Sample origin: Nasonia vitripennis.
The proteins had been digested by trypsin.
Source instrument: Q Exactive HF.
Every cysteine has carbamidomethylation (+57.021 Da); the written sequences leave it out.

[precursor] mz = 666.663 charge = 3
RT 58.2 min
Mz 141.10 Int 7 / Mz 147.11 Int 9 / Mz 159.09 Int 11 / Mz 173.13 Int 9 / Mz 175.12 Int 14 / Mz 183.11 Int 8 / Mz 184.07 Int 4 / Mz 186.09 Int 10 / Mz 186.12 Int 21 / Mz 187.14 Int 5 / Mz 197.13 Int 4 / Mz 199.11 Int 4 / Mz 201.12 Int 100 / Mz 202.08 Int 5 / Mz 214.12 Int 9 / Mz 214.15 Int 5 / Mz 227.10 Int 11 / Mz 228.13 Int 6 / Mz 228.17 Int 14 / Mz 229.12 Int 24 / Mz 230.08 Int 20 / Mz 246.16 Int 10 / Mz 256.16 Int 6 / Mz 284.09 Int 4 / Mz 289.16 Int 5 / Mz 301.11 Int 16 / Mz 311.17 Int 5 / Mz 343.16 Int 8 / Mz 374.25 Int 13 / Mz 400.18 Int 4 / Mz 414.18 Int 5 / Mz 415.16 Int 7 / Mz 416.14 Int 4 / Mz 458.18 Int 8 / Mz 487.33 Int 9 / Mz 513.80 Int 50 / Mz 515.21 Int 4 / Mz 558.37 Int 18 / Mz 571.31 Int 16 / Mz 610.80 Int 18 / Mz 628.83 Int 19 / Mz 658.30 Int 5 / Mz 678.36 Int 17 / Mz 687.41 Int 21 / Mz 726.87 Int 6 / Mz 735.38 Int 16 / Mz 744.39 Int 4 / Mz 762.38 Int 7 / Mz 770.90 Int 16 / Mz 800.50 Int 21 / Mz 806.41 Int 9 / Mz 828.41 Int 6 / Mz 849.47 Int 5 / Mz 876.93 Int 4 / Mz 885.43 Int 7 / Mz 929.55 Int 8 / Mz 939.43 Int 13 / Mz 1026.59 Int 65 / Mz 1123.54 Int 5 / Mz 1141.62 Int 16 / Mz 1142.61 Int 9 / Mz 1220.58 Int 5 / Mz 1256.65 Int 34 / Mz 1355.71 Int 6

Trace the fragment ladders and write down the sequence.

The precursor sits at m/z 666.663 with charge 3+, so the neutral mass is 1996.967 Da.

Here is the y series, read from the C-terminus and starting from water plus a proton (19.018):
y1 175.12: +156.10 = R
y2 246.16: +71.04 = A
y3 374.25: +128.09 = K
y4 487.33: +113.08 = L/I
y5 558.37: +71.04 = A
y6 687.41: +129.04 = E
y7 800.50: +113.09 = L/I
y8 929.55: +129.05 = E
y9 1026.59: +97.04 = P
y10 1141.62: +115.03 = D
y11 1256.65: +115.03 = D
y12 1355.71: +99.06 = V
Remainder from the last y ion to MH+: 642.26 = a gap of unknown composition

We read the b series from the N-terminus, starting from a proton (1.007):
b2 229.12: +228.11 = a gap (could be D + L/I, or E + V, or M + P, in either order)
b3 343.16: +114.04 = N
b4 458.18: +115.02 = D

Given the precursor mass, the b ion at 458.18 and the y ion at 1355.71 break bonds that are 185.09 apart: a gap (could be A + N, or G + Q, in either order)

Sequence with mass gaps: (228.11 Da)ND(185.09 Da)VDDPELEALKAR. L = Leu or Ile.

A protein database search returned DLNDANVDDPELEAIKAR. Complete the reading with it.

The gap of 228.11 is DL, calculated 228.111.
The gap of 185.09 is AN, calculated 185.080.
Total: 1996.970 Da calculated, 1996.967 Da from the precursor.

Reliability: 0.99
Marked peaks: a2 = 201.12; y9 = 1026.59; y9++ = 513.80; y11 = 1256.65; b2 = 229.12; y7 = 800.50; NV-CO internal = 186.12; y6 = 687.41; ND internal = 230.08; y11++ = 628.83; y5 = 558.37; y12++ = 678.36; NDA internal = 301.11; y10 = 1141.62; y13++ = 735.38; y14++ = 770.90; y10++ = 571.31; y1 = 175.12; y3 = 374.25; PE internal = 227.10; y2 = 246.16; AN internal = 186.09; y4 = 487.33; NV internal = 214.12; b3 = 343.16; y8 = 929.55; b4 = 458.18; y14-NH3++ = 762.38; NDAN internal = 415.16; y16++ = 885.43; y15++ = 828.41; y12 = 1355.71; y13-NH3++ = 726.87; LN internal = 228.13; ND-CO internal = 202.08; PE-CO internal = 199.11; DANV internal = 400.18